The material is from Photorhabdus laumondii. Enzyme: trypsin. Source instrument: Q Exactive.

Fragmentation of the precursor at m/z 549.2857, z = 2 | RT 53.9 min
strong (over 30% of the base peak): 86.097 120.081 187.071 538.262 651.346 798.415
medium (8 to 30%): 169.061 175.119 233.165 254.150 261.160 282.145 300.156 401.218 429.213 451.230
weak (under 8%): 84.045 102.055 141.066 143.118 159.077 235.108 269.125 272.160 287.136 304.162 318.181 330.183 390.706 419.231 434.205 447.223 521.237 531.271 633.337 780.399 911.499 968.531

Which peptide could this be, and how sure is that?
#1 EGIFLSFER, 99%

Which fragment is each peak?
84.045 = E-H2O immonium; 86.097 = L/I immonium; 102.055 = a1; 120.081 = F immonium; 159.077 = a2; 169.061 = b2-H2O; 175.119 = y1; 187.071 = b2; 233.165 = int. IF-CO; 235.108 = int. SF; 261.160 = int. IF; 272.160 = a3; 282.145 = b3-H2O; 287.136 = y2-NH3; 300.156 = b3; 304.162 = y2; 318.181 = int. GIF; 390.706 = y6-H2O^2; 419.231 = a4; 429.213 = b4-H2O; 434.205 = y3-NH3; 447.223 = b4; 451.230 = y3; 521.237 = y4-NH3; 538.262 = y4; 633.337 = y5-H2O; 651.346 = y5; 780.399 = y6-H2O; 798.415 = y6; 911.499 = y7

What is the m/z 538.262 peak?
Identity of m/z 538.262: y4 - the last 4 residues (SFER), charge 1+.

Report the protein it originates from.
Pyocin immunity protein (GPY51_13225, A0A6L9JNY3), residues 47 to 55.

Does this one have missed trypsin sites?
None were missed.

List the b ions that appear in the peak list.
b2, b3 and b4.